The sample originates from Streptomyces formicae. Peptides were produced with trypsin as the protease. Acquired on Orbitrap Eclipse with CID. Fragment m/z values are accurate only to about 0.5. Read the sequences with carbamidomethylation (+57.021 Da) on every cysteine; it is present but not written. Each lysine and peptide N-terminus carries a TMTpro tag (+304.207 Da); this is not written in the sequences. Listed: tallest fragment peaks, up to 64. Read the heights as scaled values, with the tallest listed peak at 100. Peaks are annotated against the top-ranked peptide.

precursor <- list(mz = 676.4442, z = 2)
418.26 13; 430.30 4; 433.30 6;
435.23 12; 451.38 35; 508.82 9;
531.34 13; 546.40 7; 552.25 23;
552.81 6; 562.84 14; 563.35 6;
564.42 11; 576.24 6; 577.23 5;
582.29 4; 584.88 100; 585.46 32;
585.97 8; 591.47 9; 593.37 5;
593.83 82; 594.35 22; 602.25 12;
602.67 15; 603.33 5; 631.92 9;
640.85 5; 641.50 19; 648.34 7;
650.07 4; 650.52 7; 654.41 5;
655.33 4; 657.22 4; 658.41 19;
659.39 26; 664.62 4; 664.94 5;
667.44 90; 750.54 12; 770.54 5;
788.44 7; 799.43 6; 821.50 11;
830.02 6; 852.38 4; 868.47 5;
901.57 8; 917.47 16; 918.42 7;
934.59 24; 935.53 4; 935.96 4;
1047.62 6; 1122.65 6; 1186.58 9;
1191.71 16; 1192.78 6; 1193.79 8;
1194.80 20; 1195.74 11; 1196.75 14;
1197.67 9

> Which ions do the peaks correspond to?
451.38 y1 +K, 564.42 y2 +L, 750.54 y4 +GE, 821.50 y5 +A, 934.59 y6 +L, 418.26 b1 +L, 531.34 b2 +L, 659.39 b4 +AG, 788.44 b5 +E, 901.57 b6 +L, 433.30 y1-H2O, 546.40 y2-H2O, 641.50 b4-H2O, 770.54 b5-H2O, 667.44 precursor-H2O 2+, 935.53 y6 isotope

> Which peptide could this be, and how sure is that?
LLAGELK
Chance of being right: 99%

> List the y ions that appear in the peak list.
y1, y2, y4, y5 and y6.

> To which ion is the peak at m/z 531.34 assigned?
Ion: b2. m/z: 531.34. Corresponds to the first 2 residues (LL), charge 1+.

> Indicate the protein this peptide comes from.
Methionine ABC transporter ATP-binding protein (KY5_7079c, A0A291QKP4), residues 52 to 58; the same sequence is also encoded elsewhere (other genes: 1).

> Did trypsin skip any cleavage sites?
None were missed.